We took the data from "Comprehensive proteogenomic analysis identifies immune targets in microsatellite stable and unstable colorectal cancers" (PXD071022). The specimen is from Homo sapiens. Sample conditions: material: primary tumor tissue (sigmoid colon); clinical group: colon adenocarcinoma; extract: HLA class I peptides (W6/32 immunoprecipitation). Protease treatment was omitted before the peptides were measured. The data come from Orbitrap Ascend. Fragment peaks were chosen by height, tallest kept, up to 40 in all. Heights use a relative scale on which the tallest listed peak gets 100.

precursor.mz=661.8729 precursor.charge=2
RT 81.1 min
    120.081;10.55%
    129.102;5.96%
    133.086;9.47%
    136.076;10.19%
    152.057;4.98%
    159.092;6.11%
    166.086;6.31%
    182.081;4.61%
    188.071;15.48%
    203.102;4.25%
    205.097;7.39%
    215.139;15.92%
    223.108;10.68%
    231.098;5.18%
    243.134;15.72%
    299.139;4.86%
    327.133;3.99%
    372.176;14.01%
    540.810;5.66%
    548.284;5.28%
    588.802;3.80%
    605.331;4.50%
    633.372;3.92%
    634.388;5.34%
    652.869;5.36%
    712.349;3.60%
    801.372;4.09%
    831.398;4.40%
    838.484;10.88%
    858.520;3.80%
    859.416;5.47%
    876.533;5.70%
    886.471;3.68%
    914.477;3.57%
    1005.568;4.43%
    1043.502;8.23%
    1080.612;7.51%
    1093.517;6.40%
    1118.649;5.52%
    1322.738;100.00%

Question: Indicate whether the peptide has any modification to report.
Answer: No modifications to list.

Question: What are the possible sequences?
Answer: LEELYTKKLW
ID confidence: 99%

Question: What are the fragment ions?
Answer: y1 = 205.097; y6 = 838.484; y8 = 1080.612; y8(2+) = 540.810; y9(2+) = 605.331; b2 = 243.134; b3 = 372.176; b8 = 1005.568; b9 = 1118.649; a2 = 215.139; precursor-18(2+) = 652.869; precursor = 1322.738; immonium Y = 136.076; immonium W = 159.092

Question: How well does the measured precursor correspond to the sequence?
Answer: The theoretical m/z is 661.8714, which gives an error of +2.3 ppm.

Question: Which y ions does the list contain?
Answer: y1, y6, y8 and y9.

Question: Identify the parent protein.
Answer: 26S proteasome non-ATPase regulatory subunit 13 (PSMD13, Q9UNM6), residues 25 to 34.